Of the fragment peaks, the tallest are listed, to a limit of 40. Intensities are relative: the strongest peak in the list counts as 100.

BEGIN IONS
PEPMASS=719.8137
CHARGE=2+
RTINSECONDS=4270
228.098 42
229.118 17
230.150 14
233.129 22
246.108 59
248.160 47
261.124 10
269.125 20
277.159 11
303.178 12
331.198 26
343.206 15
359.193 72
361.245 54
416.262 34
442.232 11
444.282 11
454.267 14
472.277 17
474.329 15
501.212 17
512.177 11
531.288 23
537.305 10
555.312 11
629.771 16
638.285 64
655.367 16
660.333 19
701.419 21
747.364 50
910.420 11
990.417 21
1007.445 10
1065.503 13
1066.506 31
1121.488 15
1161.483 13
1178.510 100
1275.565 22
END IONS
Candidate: YPGD[Dehydrated]NYSEDLQR (strong)
Mods: dehydration on D4 | Theoretical neutral mass: 1437.6161 Da | Bond coverage: 9 of 11 | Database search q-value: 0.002 | Source protein: Glutamine synthetase (glnA, Q8KCK4) | Position in protein: 518-529 | Species: Chlorobaculum tepidum | Precursor neutral mass: 1437.613 Da
Fragment ions: 229.118: int DL, 233.129: a2, 261.124: b2, 303.178: y2, 416.262: y3, 512.177: b5-NH3, 531.288: y4, 629.771: y11-NH3²⁺, 638.285: y11²⁺, 660.333: y5, 747.364: y6, 910.420: y7, 1007.445: y8-NH3, 1121.488: y9, 1161.483: y10-NH3, 1178.510: y10, 1275.565: y11

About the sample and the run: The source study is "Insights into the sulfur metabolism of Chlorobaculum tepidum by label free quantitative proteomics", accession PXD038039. organism=Chlorobaculum tepidum TLS. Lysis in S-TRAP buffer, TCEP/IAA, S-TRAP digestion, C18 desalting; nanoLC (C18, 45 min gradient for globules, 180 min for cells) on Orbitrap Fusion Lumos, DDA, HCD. Digested with trypsin. These are HCD spectra.